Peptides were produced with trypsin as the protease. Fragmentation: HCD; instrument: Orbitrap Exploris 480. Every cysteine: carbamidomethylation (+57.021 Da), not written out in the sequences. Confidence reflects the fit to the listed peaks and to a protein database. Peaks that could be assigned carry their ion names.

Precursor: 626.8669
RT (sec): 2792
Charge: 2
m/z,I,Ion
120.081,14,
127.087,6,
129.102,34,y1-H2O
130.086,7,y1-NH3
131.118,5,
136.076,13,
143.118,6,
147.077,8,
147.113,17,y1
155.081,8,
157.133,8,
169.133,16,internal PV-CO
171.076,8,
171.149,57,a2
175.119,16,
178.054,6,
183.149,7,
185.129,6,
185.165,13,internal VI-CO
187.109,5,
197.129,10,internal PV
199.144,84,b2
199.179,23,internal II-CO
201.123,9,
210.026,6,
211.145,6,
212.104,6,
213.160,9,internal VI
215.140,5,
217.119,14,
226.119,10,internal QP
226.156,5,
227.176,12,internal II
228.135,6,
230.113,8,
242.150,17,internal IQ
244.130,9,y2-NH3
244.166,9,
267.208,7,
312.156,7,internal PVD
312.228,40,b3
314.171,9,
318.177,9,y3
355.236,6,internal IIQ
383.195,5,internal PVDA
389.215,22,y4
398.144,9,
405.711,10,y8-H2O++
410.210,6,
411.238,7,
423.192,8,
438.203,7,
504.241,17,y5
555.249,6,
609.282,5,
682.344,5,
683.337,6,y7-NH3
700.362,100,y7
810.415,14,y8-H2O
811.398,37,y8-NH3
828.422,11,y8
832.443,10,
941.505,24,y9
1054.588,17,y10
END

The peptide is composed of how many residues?
The peptide has 12 residues.

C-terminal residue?
K, that is, lysine.

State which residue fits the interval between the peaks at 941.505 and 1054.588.
The gap comes to 113.083. The residue that fits is leucine or isoleucine (L/I), residue mass 113.084.

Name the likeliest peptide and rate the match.
VVIIQPVDAGNK, probability 0.99